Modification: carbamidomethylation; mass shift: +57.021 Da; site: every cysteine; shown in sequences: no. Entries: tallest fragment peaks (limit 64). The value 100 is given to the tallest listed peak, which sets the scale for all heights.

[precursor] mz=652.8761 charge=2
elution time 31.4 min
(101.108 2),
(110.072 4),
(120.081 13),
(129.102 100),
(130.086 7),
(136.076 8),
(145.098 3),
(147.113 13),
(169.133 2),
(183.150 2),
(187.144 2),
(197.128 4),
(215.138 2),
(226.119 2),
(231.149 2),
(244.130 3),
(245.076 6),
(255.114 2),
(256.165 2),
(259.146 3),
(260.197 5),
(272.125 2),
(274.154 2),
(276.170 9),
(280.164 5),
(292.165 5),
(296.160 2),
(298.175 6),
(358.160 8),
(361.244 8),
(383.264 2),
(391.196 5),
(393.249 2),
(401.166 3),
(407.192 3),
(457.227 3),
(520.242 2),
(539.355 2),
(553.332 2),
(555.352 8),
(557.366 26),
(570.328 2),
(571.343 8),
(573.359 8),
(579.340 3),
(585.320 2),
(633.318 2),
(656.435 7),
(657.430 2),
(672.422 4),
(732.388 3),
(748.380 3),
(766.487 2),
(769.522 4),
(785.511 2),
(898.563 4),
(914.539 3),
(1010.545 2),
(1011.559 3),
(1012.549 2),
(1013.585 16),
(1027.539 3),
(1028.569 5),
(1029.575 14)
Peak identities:
147.11  y1 +K
260.20  y2 +I
361.24  y3 +T
573.36  y5 +P[Oxidation]V
672.42  y6 +V
785.51  y7 +I
1029.58  y9 +DE
579.34  y10^2 +K
276.17  b2 +FK
391.20  b3 +D
520.24  b4 +E
633.32  b5 +I
732.39  b6 +V
129.10  y1-H2O
130.09  y1-NH3
555.35  y5-H2O
1011.56  y9-H2O
1012.55  y9-NH3
570.33  y10-H2O^2
259.15  b2-NH3
1027.54  b9-H2O
358.16  DEI internal
457.23  DEIV internal
101.11  K immonium
120.08  F immonium
Proposed peptides:
* FKDEIVP[Oxidation]VTIK (70%)
* something unlisted (30%)
Observed mass: 1303.738 Da

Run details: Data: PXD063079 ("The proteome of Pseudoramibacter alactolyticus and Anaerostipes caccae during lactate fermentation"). Species listed for the study: Anaerostipes caccae and Pseudoramibacter alactolyticus. Conditions of this sample: material: cells; time: mid-exponential phase. Peptides were produced with trypsin as the protease. Acquired on Q Exactive with HCD.